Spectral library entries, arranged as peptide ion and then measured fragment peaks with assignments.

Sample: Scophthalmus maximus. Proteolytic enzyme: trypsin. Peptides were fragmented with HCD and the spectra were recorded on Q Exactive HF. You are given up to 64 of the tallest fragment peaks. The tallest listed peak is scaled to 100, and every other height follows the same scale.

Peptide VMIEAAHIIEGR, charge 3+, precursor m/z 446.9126
110.071(12) "imm(H)"
110.097(3)
119.049(3)
120.081(11)
129.102(10)
130.086(4)
136.076(100)
143.118(3)
147.113(11)
155.118(43)
157.134(3)
159.092(21)
170.060(4)
175.119(4) "y1"
187.087(3)
193.097(3)
199.181(5)
203.121(48) "a2"
207.113(56)
209.104(5)
215.138(10)
217.137(17)
225.971(4)
231.116(14) "b2"
232.141(14) "y2"
235.108(20)
243.134(12)
245.132(4)
249.159(3)
258.124(5)
258.161(8)
262.139(15)
280.140(3) "internal-AAH"
286.153(8)
314.173(6) "internal-IEA"
322.179(9)
357.191(6)
361.183(5) "y3"
362.708(17) "y6^2"
375.223(24)
398.232(9)
421.187(3)
433.746(16) "y8^2"
474.279(34)
475.271(4)
489.262(18) "y9-18^2"
498.267(23) "y9^2"
505.256(5)
514.265(5)
522.267(9)
554.809(40) "y10^2"
556.346(3)
587.353(25) "y5"
618.335(4)
620.326(16) "y11^2"
635.352(4)
660.371(72)
707.386(3) "y6-17"
724.410(22) "y6"
731.408(46)
783.504(4)
795.448(13) "y7"
866.482(18) "y8"
995.530(15) "y9"
Match confidence: 99%

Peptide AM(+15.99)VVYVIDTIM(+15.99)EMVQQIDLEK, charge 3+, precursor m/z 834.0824
120.081(76)
129.102(34) "y1-18"
130.086(27) "y1-17"
136.076(100) "imm(Y)"
138.055(35)
143.118(16)
147.113(61) "y1"
171.113(30)
201.124(15)
202.053(16)
214.119(18)
219.079(42) "b2"
229.118(17)
237.123(21)
242.151(37)
260.196(27)
277.085(17)
313.188(21)
318.147(33) "b3"
327.203(18)
407.264(29)
417.217(22) "b4"
426.274(27)
504.267(25) "y4"
554.335(42)
580.282(21) "b5"
604.326(15)
679.350(35) "b6"
683.379(36)
684.373(19)
686.328(30)
717.428(24)
729.391(28)
745.405(21) "y6"
747.406(19)
758.373(16)
792.415(16)
796.460(30)
824.941(21)
825.433(17)
826.436(17)
830.495(19)
856.435(17) "y7-17"
867.495(36)
868.472(41)
868.947(27)
873.469(37) "y7"
877.455(55)
903.452(21)
972.529(36) "y8"
996.538(56)
1016.535(18)
1103.579(23) "y9"
1125.582(67)
1127.569(16)
1175.626(16)
1194.644(16)
1232.618(19) "y10"
1288.656(34)
1379.653(24) "y11"
1389.686(21)
1390.709(15)
1460.712(26)
1461.736(15)
Match confidence: 95%

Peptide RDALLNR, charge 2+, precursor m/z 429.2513
110.071(35)
112.087(10) "imm(R-17)"
116.071(8)
120.081(26)
127.087(15)
129.102(20)
130.086(9)
136.076(16)
147.113(12)
155.082(10)
157.133(100)
158.093(32) "y1-17"
161.092(15)
175.119(61) "y1"
183.113(11)
185.129(28)
186.088(8)
197.129(11)
203.103(20)
213.087(9)
215.139(10)
225.099(8)
231.098(33)
252.110(20)
272.135(14) "b2"
288.203(27)
330.641(16)
336.164(33)
379.681(32)
381.150(14)
400.226(14)
412.225(9)
417.246(21)
420.739(65) "precursor-17^2"
436.222(25)
456.256(14) "b4"
473.260(11)
477.241(11)
490.251(9)
491.740(17)
495.197(24)
500.283(52)
500.745(13)
515.328(8) "y4"
534.262(62)
542.263(10)
551.268(53)
556.256(20)
556.769(11)
564.281(42)
569.341(19) "b5"
586.371(18) "y5"
616.375(16)
624.237(47)
670.340(20)
671.323(37)
674.374(14)
683.382(16) "b6"
701.394(19) "y6"
702.390(24)
757.368(11)
758.355(53)
798.445(11)
871.440(19)
Match confidence: 99%

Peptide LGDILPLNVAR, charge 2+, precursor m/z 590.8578
120.081(32)
129.102(8)
136.076(4)
143.118(11) "a2"
171.113(8) "b2"
175.119(12) "y1"
185.165(3)
187.144(47)
191.118(14)
199.180(6)
201.123(8)
213.088(4)
215.139(25)
219.113(15)
227.176(5)
229.118(5)
230.113(3)
242.150(6)
286.140(34) "b3"
299.172(3)
326.172(5)
331.209(11)
335.206(5) "y6^2"
354.201(4)
366.182(11)
371.229(18) "a4"
399.223(21) "b4"
437.218(5)
446.237(6)
484.315(7) "a5"
487.297(4)
496.281(6)
508.251(4)
512.311(5) "b5"
533.267(18)
540.794(3)
586.371(3)
621.336(5)
622.338(6)
632.336(21)
669.404(100) "y6"
733.437(4)
734.437(7)
736.359(6)
737.364(9)
741.426(8)
745.421(19)
782.488(30) "y7"
816.458(21)
854.509(6)
865.402(8)
866.407(22)
880.506(4)
881.509(10)
892.489(3)
895.578(3) "y8"
920.325(4)
939.593(5)
963.525(13)
964.479(9)
965.477(33)
1009.564(6)
1010.598(6) "y9"
1067.621(8) "y10"
Match confidence: 99%

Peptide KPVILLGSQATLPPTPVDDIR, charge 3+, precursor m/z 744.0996
110.071(2)
112.172(5)
112.283(2)
129.102(12)
136.075(4)
169.133(2) "internal-PV-28"
175.119(2) "y1"
197.128(2) "internal-PV"
199.108(3) "internal-PT"
199.180(2) "internal-IL-28"
201.124(2)
227.174(2) "internal-IL"
288.203(27) "y2"
296.159(3) "internal-PPT"
357.692(3) "y6^2"
403.231(3) "y3"
427.187(2)
438.308(5) "b4"
456.743(2) "y8^2"
457.242(2) "y8^2 M+1"
468.798(3) "b9^2"
504.317(3) "b10^2"
505.269(78) "y9^2"
531.836(2)
532.333(2)
537.322(2)
540.276(3)
545.834(11) "b11-18^2"
551.390(4) "b5"
554.838(6) "b11^2"
567.775(2)
588.378(3)
588.878(3)
602.378(2) "b12-18^2"
602.875(3) "b12-17^2"
628.343(5)
653.364(2)
664.473(6) "b6"
714.381(8) "y6"
721.498(2) "b7"
722.337(20)
808.530(3) "b8"
815.425(3) "y7"
849.910(2)
850.406(3)
912.478(20) "y8"
936.596(4) "b9"
937.583(2)
962.565(2)
965.509(3)
983.546(3)
991.522(3) "y9-18"
992.511(2) "y9-17"
995.552(3)
1007.629(5) "b10"
1009.530(100) "y9"
1090.662(15) "b11-18"
1108.672(13) "b11"
1122.616(3) "y10"
1134.546(4)
1177.725(2)
1203.751(8) "b12-18"
1221.758(24) "b12"
1223.745(5)
Match confidence: 99%